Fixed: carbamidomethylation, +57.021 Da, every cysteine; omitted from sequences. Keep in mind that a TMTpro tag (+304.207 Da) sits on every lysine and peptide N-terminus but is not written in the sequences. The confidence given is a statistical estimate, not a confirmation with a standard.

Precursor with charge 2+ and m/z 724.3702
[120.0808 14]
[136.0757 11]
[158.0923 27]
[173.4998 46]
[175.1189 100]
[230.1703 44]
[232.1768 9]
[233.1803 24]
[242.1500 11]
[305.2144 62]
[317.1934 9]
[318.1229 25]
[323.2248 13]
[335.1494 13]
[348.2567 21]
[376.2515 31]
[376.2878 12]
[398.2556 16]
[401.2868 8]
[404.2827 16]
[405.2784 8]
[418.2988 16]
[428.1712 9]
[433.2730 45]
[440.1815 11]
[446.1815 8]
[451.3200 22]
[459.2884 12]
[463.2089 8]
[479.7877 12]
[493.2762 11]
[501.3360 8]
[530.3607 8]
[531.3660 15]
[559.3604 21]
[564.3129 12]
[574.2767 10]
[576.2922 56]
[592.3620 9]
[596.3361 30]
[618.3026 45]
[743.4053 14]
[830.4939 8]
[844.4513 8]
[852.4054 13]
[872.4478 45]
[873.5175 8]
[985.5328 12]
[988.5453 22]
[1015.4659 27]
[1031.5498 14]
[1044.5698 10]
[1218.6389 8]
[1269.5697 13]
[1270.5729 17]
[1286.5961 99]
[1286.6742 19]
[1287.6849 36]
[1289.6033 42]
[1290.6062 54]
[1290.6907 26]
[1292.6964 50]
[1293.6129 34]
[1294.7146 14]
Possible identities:
#1 QYFELQCR | almost certain
Chemical formula: C58[13C]7H99N15[15N]2O18S | Theoretical neutral mass: 1446.7250 Da | Error: +0.6 ppm | Matched intensity: 36% | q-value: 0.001 | Residues the ladder does not order: none
What each peak is: y1 175.1189 | y2 335.1494 | y3 463.2089 | y4 576.2922 | y6 852.4054 | y7 1015.4659 | b1 433.2730 | b2 596.3361 | b3 743.4053 | b4 872.4478 | b5 985.5328 | y1-NH3 158.0923 | y2-NH3 318.1229 | y3-NH3 446.1815 | a1 405.2784 | a4 844.4513 | internal YFE 440.1815 | imm F 120.0808 | imm Y 136.0757 | intact tag 305.2144

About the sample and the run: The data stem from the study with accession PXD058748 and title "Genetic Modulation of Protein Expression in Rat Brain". Sample organism: Rattus norvegicus. Sample details: material: whole brain. Digestion was done with trypsin. Spectra were recorded on Orbitrap Fusion using HCD fragmentation.